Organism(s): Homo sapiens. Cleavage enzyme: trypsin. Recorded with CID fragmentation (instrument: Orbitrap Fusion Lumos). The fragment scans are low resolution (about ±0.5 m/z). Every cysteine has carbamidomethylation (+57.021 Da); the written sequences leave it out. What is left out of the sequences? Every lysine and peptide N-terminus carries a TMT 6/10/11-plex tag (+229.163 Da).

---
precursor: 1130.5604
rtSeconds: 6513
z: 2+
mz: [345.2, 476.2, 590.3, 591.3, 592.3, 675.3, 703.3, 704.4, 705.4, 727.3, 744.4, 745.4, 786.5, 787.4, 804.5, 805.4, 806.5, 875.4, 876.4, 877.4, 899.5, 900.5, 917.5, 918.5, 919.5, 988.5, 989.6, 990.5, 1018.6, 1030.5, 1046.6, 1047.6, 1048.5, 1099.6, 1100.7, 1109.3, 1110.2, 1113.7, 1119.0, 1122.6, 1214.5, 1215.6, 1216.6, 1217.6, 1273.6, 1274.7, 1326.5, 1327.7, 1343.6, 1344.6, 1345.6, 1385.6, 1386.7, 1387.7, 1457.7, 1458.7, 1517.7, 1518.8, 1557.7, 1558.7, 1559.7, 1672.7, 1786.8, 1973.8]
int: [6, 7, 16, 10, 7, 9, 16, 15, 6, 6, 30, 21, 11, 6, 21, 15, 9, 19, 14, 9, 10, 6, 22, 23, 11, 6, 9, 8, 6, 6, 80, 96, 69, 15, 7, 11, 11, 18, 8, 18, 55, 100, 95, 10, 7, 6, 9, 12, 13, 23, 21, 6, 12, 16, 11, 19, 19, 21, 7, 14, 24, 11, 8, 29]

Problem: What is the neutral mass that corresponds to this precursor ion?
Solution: 2259.106 Da. Working: subtract the proton mass 1.00728 from the m/z, then multiply by 2.

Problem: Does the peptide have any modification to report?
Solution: None to report.

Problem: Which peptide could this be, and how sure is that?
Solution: DMNLTLEPEIMPAATDNR
Estimated confidence: 99%
Also possible: none found

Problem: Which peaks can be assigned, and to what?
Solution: {"345.2": "b1", "476.2": "b2", "590.3": "b3", "675.3": "a4", "703.3": "b4", "727.3": "y7-NH3", "744.4": "y7", "786.5": "b5-H2O", "804.5": "b5", "875.4": "y8", "899.5": "b6-H2O", "917.5": "b6", "988.5": "y9", "1018.6": "a7", "1046.6": "b7", "1099.6": "y10-H2O", "1100.7": "y10-H2O 13C", "1214.5": "y11", "1343.6": "y12", "1385.6": "b10", "1557.7": "y14"}

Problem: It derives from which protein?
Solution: Aminoacylase-1 (ACY1, Q03154), residues 333 to 350.

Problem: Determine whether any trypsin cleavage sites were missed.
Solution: It has none.

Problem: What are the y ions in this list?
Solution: y7, y8, y9, y11, y12 and y14.

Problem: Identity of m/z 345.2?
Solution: You are looking at b1 at m/z 345.2, which corresponds to the first residue (D), charge 1+.